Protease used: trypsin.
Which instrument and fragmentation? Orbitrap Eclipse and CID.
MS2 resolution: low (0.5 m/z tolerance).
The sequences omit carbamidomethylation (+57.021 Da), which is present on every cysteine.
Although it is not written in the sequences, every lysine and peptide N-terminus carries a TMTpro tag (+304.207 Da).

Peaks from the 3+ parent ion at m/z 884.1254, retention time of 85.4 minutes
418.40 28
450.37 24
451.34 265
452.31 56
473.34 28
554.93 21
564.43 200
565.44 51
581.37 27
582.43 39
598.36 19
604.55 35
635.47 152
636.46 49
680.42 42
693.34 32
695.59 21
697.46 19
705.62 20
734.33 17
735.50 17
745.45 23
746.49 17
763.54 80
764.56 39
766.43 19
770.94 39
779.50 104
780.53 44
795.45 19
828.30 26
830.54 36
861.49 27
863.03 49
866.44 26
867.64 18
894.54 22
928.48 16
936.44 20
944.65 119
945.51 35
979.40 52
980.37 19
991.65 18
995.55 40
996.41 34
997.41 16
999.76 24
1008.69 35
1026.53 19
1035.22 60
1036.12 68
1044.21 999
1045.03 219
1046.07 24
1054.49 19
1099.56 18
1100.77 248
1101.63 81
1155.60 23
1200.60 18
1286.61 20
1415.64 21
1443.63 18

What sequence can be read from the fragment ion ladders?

The precursor has m/z 884.1254 and charge 3+, which gives a neutral mass of 2649.354 Da.

In the y series, reading runs from the C-terminus and begins at water plus a proton (19.018):
y1 451.34: +432.32 = K(+304.21)
y2 564.43: +113.09 = L/I
y3 635.47: +71.04 = A
y4 763.54: +128.07 = Q
y6 991.65: +228.11 = a gap consistent with D + L/I, or E + V, or M + P, or N + N
Between the last y ion and the whole peptide (MH+): 1658.71 = a gap that this step does not resolve

The b ions, taken from the N-terminus, build up from a proton (1.007):
b1 418.40: +417.39 = L/I with the terminal +304.21
b2 581.37: +162.97 = Y
b3 680.42: +99.05 = V
b4 779.50: +99.08 = V
b5 894.54: +115.04 = D
b6 995.55: +101.01 = T
b7 1155.60: +160.05 = C(+57.02)
b8 1286.61: +131.01 = M
b9 1415.64: +129.03 = E

From b 1415.64, y 991.65 and the neutral mass: 244.08 = a gap consistent with D + E, or F + P, or L/I + M, or M(+15.99) + P

Result: LYVVDTCME<gap 244.08><gap 228.11>QALK, incomplete where a mass is shown. Any L could be I.

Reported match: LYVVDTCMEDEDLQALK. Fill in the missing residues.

244.08 = DE (calculated 244.070)
228.11 = DL (calculated 228.111)
The peptide's calculated mass is 2649.353 Da.

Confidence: almost certain
Peak assignments:
- y1, 451.34
- y2, 564.43
- y3, 635.47
- y4, 763.54
- y6, 991.65
- y13++, 936.44
- b1, 418.40
- b2, 581.37
- b3, 680.42
- b4, 779.50
- b5, 894.54
- b6, 995.55
- b7, 1155.60
- b8, 1286.61
- b9, 1415.64
- b11++, 830.54
- b13++, 944.65
- b14++, 1008.69
- b15++, 1044.21
- b16++, 1100.77
- y1 isotope, 452.31
- y2 isotope, 565.44
- y3 isotope, 636.46
- y4 isotope, 764.56
- b4 isotope, 780.53